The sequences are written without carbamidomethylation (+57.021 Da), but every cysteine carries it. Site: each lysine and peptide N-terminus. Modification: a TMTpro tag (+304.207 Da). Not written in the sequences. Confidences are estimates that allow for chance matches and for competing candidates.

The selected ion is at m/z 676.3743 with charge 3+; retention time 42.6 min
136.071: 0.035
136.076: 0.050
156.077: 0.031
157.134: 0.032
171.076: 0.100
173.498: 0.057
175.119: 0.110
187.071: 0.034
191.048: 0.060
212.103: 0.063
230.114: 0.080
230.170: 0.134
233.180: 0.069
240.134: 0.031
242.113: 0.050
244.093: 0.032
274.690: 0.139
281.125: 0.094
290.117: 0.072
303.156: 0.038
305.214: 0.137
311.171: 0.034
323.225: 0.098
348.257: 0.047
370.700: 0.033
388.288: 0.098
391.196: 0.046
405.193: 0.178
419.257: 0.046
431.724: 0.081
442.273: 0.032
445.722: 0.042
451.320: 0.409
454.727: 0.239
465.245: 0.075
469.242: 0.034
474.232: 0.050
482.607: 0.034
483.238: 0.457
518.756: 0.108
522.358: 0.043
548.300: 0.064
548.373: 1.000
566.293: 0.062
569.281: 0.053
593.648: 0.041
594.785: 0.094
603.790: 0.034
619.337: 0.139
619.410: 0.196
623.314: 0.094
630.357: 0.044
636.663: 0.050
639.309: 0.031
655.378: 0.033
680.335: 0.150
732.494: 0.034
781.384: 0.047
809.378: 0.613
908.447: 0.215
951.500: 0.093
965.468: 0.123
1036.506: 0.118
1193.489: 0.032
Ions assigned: 187.071 internal GE, 212.103 internal GAT-18, 230.114 internal GAT, 244.093 internal GGE, 274.690 y2^2, 305.214 whole tag, 451.320 y1, 465.245 b1, 548.373 y2, 566.293 b2, 619.410 y3, 623.314 b3, 680.335 b4, 732.494 y4, 781.384 a5, 809.378 b5, 908.447 b6, 965.468 b7, 1036.506 b8
Best match: CTGGEVGATSALAPK
Posterior probability: 0.99
Alternatives: none
Mods: only the fixed ones | Formula: C74[13C]14H149N19[15N]4O28S | Cleavages seen: 12 of 14 | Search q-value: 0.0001 | Measured neutral mass: 2026.101 Da

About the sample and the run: Origin (species): Rattus norvegicus. Sample details: material: whole brain. Enzyme: trypsin. Instrument = Orbitrap Fusion; fragmentation = HCD.